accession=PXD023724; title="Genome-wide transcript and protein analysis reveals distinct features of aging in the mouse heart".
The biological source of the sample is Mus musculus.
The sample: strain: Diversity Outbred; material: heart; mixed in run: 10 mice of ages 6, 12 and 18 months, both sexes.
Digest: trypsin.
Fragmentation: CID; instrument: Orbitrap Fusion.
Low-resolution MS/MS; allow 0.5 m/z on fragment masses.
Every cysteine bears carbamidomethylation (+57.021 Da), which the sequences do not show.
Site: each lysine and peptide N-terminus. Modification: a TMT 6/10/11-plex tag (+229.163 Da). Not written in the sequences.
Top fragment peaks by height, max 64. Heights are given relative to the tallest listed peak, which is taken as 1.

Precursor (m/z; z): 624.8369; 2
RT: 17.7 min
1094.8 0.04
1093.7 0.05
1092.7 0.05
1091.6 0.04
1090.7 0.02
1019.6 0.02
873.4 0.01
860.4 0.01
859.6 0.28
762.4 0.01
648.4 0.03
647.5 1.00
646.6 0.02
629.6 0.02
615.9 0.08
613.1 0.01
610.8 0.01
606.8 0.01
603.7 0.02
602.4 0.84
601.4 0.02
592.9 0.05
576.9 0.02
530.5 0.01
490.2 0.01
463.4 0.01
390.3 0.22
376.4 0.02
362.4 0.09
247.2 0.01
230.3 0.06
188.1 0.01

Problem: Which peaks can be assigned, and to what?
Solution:
463.4  y2
647.5  y4
859.6  y6
390.3  b1
602.4  b3
362.4  a1
615.9  precursor-18^2+
648.4  y4 iso1
860.4  y6 iso1

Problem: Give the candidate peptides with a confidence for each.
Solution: CPDPSSK (confidence 99%)

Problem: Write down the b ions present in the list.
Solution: b1 and b3.

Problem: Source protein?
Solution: Nascent polypeptide-associated complex subunit alpha, muscle-specific form (Naca, P70670), residues 1820 to 1826.

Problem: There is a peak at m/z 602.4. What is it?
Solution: Peak at m/z 602.4, assigned b3: the first 3 residues (CPD), charge 1+.